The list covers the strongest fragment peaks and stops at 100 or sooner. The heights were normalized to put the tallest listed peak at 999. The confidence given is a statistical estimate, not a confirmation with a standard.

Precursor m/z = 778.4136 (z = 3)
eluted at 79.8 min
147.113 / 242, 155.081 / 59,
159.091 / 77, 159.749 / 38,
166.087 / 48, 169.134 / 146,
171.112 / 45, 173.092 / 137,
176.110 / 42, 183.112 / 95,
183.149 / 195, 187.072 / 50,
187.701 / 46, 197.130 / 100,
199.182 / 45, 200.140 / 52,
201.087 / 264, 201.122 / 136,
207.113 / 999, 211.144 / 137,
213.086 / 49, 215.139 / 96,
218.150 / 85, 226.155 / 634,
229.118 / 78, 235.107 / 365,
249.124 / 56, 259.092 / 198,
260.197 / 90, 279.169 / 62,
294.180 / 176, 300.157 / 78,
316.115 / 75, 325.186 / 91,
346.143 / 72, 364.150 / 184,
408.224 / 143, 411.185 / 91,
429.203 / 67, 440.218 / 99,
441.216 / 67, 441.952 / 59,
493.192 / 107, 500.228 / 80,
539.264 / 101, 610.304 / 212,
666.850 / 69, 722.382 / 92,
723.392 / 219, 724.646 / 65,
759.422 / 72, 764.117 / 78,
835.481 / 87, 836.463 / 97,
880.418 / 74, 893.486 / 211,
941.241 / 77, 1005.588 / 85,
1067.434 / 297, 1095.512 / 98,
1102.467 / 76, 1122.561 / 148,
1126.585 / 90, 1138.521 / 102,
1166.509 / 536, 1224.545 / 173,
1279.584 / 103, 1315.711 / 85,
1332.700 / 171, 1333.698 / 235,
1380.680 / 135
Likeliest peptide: SFEELGLPKPINDGLLAMNFK [firm]
Modified residues: none
Elemental formula: C107H169N25O31S
Precursor error: +2.3 ppm
Share of listed intensity explained: 41%
Backbone bonds with an ion: 13 of 20
From protein: RNA helicase (MMYC01_209672, A0A175VR00)
Residues: 67-87
Taxon: Madurella mycetomatis
Termini: one end was not made by the enzyme
Residues whose order the peaks leave open: S1-F2, L5-K9, P10-I11, N12-D13
Peak assignments:
147.11,y(1)+
207.11,a(2)+
235.11,b(2)+
294.18,y(2)+
300.16,int. ELG
325.19,int. PIN
346.14,b(3)-H2O+
364.15,b(3)+
408.22,y(3)+
493.19,b(4)+
539.26,y(4)+
610.30,y(5)+
666.85,y(12)++
722.38,y(13)-NH3++
723.39,y(6)+
836.46,y(7)+
893.49,y(8)+
1122.56,y(10)+
1332.70,y(12)+
1333.70,y(12)+ 13C

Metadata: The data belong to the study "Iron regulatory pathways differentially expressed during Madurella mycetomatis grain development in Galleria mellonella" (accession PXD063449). The material is from Madurella mycetomatis. The protease used was trypsin. Instrument: Q Exactive (fragmentation by HCD).